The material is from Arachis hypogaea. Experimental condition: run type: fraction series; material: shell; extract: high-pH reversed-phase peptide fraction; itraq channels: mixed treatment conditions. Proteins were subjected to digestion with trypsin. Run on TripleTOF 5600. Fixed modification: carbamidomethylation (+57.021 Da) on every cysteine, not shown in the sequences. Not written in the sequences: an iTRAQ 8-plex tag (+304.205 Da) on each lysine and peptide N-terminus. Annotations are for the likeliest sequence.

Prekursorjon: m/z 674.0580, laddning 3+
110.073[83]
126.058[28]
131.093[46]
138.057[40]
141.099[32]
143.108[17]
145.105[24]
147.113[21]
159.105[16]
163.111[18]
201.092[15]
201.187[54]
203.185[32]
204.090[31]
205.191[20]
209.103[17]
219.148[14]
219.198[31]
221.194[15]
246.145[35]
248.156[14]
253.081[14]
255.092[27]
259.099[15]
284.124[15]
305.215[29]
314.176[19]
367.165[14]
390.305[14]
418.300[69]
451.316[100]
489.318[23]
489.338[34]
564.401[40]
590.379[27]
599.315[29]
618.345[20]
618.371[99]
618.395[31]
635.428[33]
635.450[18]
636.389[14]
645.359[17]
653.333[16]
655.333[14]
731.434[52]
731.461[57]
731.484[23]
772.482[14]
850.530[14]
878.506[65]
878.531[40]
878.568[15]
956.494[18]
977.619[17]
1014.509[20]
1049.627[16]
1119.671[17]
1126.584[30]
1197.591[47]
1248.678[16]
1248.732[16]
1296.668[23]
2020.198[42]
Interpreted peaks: y1 at 451.316 | y2 at 564.401 | y3 at 635.450 | b1 at 418.300 | b2 at 489.338 | b3 at 618.371 | b4 at 731.461 | b5 at 878.531 | b8 at 1119.671 | b9 at 1248.732 | a1 at 390.305 | a3 at 590.379 | a5 at 850.530 | prec at 2020.198 | Imm-H at 110.073 | cleaved tag at 305.215
Peptide matches:
1. LAEIFVAAEHALK	99%
PTMs: only the fixed ones | Monoisotopic mass: 2019.1978 Da | Error: -22.6 ppm | Matched intensity: 37% | Cleavages seen: 10 of 12 | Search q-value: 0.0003 | Observed mass: 2019.152 Da | Order taken from the database: V6-A8